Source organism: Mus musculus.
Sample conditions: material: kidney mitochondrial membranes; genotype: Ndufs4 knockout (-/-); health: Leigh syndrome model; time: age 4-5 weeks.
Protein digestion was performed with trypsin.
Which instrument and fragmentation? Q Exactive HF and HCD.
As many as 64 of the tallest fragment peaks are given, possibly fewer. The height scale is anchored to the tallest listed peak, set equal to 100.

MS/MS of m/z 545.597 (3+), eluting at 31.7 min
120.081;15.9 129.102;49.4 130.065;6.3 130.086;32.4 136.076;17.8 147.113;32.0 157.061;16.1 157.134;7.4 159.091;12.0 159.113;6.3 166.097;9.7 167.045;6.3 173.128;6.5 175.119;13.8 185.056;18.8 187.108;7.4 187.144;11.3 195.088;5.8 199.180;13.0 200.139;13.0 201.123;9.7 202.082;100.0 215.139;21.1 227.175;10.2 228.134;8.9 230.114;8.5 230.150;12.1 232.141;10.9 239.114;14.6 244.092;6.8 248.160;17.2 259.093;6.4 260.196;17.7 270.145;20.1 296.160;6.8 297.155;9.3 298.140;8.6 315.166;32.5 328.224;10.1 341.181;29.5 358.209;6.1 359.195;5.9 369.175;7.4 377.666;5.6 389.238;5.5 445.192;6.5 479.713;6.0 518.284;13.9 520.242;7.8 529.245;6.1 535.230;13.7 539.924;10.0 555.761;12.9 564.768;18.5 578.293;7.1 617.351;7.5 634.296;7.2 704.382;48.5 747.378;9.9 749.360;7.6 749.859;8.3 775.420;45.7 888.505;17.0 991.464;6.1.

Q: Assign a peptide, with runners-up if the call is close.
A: HTFDRDWVAMQTK
Assignment confidence: 99%
Could also be: none close

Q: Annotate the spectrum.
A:
| m/z | ion |
|---|---|
| 147.113 | y1 |
| 248.160 | y2 |
| 578.293 | y5 |
| 749.360 | y12^2 |
| 239.114 | b2 |
| 479.713 | b7^2 |
| 529.245 | b8^2 |
| 564.768 | b9^2 |
| 129.102 | y1-H2O |
| 130.086 | y1-NH3 |
| 230.150 | y2-H2O |
| 358.209 | y3-H2O |
| 359.195 | y3-NH3 |
| 377.666 | b6-H2O^2 |
| 520.242 | b8-H2O^2 |
| 555.761 | b9-H2O^2 |
| 539.924 | p-NH3^3 |
| 120.081 | immonium F |
| 159.091 | immonium W |
| 749.859 | y12^2 M+1 |

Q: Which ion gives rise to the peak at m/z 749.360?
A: Identity of m/z 749.360: y12^2 - the last 12 residues (TFDRDWVAMQTK), charge 2+.

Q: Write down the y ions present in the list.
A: y1, y2, y5 and y12.

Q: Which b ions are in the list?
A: b2, b7, b8 and b9.